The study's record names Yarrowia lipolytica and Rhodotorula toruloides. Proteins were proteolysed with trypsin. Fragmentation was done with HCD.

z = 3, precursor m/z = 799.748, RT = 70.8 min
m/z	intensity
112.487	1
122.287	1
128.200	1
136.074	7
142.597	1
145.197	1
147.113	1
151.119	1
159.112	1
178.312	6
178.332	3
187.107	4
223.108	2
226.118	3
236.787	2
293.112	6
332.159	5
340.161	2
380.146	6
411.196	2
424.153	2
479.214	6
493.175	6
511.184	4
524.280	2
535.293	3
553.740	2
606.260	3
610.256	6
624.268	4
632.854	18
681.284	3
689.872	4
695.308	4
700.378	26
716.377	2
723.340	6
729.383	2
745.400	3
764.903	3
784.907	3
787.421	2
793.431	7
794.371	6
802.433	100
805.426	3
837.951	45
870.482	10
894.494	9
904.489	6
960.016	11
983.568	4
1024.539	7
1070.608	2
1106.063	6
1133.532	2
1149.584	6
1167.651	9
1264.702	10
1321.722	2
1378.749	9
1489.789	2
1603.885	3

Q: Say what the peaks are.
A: 147.113 [y1], 700.378 [y6], 870.482 [y8], 983.568 [y9], 1070.608 [y10], 1167.651 [y11], 1264.702 [y12], 632.854 [y12^2+], 1321.722 [y13], 1378.749 [y14], 689.872 [y14^2+], 802.433 [y16^2+], 837.951 [y17^2+], 894.494 [y18^2+], 960.016 [y19^2+], 1024.539 [y20^2+], 1106.063 [y21^2+], 1149.584 [y22^2+], 187.107 [b2], 479.214 [b4], 610.256 [b5], 723.340 [b6], 794.371 [b7], 1133.532 [b11], 1489.789 [y15-17], 745.400 [y15-17^2+], 793.431 [y16-18^2+], 332.159 [b3-18], 159.112 [a2], 226.118 [internal PQ], 293.112 [internal YE], 340.161 [internal PQGG], 380.146 [internal SYE], 424.153 [internal YEM], 511.184 [internal SYEM], 136.074 [Imm-Y]

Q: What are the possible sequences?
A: VSYEMIAPQGGPPSIAVPTHFAK
Conf.: 0.99

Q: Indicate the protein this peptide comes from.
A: Endonuclease (RHTO0S_18e00562g, A0A061BN16, Rhodotorula toruloides), residues 229 to 251; number of other genes with the same peptide: 2.

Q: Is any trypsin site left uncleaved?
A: Count: 0.

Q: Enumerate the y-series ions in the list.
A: y1, y6, y8, y9, y10, y11, y12, y13, y14, y16, y17, y18, y19, y20, y21 and y22.